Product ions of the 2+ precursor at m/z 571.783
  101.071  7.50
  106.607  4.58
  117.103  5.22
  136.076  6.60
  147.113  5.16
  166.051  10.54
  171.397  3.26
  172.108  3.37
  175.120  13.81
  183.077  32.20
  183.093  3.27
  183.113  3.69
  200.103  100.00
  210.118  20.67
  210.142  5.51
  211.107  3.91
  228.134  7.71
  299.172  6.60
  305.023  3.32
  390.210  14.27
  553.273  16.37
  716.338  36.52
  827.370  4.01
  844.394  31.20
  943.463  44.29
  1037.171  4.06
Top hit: AQVQYYGTGR (0.99)
Formula: C50H75N15O16
Share of listed intensity explained: 82%
Backbone bonds with an ion: 6 of 9
Source protein: Small ribosomal subunit protein uS9 (rpsI, P21470)
Residues: 2-11
Species: Bacillus subtilis
Explained peaks: y1 = 175.120; y4 = 390.210; y5 = 553.273; y6 = 716.338; y7 = 844.394; y8 = 943.463; b2 = 200.103; b3 = 299.172; y7-17 = 827.370; b2-17 = 183.077; a2 = 172.108; internal QV = 228.134; immonium Q = 101.071; immonium Y = 136.076

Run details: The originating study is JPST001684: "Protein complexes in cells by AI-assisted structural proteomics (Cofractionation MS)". Sampled organism(s): Bacillus subtilis subsp. subtilis str. 168. Sample conditions: strain: 168. Enzyme used for proteolysis: trypsin. The mass spectrometer used for acquisition was Q Exactive.